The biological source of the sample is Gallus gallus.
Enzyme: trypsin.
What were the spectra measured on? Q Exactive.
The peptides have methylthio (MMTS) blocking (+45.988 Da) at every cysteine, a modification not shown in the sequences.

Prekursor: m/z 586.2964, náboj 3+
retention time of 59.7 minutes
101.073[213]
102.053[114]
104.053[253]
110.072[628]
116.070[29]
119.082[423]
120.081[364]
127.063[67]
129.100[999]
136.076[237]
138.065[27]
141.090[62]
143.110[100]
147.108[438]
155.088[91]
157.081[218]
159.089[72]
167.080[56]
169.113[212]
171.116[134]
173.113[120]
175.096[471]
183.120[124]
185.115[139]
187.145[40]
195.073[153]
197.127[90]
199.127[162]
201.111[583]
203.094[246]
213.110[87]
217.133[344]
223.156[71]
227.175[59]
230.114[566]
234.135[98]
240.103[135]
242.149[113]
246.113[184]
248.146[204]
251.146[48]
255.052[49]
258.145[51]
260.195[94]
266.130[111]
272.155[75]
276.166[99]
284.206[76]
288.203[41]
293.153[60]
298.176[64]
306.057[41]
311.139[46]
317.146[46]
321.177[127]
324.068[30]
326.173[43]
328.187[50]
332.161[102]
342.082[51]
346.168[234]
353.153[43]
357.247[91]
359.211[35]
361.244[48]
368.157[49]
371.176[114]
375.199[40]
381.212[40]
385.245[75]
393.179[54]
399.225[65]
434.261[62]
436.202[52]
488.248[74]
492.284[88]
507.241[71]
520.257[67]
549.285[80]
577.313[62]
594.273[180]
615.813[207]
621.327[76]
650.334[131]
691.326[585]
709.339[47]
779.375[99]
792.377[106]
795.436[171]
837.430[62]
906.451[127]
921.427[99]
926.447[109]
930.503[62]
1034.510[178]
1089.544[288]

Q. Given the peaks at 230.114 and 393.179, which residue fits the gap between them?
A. Spacing 163.065 -> tyrosine (Y), residue mass 163.063.

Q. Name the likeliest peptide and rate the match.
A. TQYFKPSLTPSADSSK
Conf.: 99%

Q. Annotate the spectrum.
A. 691.326 (y7); 230.114 (b2); 120.081 (immonium F); 1089.544 (y11); 136.076 (immonium Y); 346.168 (y7^2); 594.273 (y6); 650.334 (b5-H2O); 321.177 (y3); 792.377 (y8); 507.241 (y5); 399.225 (internal PSLT); 298.176 (internal PSL); 393.179 (b3); 436.202 (y4)

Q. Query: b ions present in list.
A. b2 and b3.